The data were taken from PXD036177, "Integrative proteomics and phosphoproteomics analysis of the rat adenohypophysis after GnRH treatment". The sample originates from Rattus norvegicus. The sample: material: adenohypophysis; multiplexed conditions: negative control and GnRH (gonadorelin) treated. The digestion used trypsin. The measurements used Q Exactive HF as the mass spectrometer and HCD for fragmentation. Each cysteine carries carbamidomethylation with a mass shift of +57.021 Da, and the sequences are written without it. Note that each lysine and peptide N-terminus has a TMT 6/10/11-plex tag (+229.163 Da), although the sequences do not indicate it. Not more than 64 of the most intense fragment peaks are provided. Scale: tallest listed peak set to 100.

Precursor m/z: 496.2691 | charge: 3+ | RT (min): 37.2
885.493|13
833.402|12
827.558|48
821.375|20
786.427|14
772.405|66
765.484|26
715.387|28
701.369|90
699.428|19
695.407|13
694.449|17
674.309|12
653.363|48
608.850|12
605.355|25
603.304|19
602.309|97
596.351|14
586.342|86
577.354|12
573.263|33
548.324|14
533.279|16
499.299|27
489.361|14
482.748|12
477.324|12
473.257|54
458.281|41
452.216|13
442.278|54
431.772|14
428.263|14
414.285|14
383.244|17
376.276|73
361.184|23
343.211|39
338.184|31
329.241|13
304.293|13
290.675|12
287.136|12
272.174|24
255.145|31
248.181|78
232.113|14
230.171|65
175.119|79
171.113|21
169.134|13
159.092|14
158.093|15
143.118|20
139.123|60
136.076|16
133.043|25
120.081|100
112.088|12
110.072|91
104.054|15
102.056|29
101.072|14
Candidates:
#1 GADIDALCVAPR | near certain, 99%
Modifications: only the fixed ones
Calculated monoisotopic mass: 1485.7813 Da
Mass error: +2.8 ppm
Explained intensity: 40%
Bonds covered: 9 of 11
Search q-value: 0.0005
Peak labels:
| m/z | ion |
|---|---|
| 175.119 | y1 |
| 272.174 | y2 |
| 343.211 | y3 |
| 442.278 | y4 |
| 602.309 | y5 |
| 715.387 | y6 |
| 786.427 | y7 |
| 473.257 | b3 |
| 586.342 | b4 |
| 701.369 | b5 |
| 772.405 | b6 |
| 885.493 | b7 |
| 158.093 | y1-NH3 |
| 255.145 | y2-NH3 |
| 112.088 | imm. R-NH3 |
| 133.043 | imm. C(cam) |
| 230.171 | cleaved tag |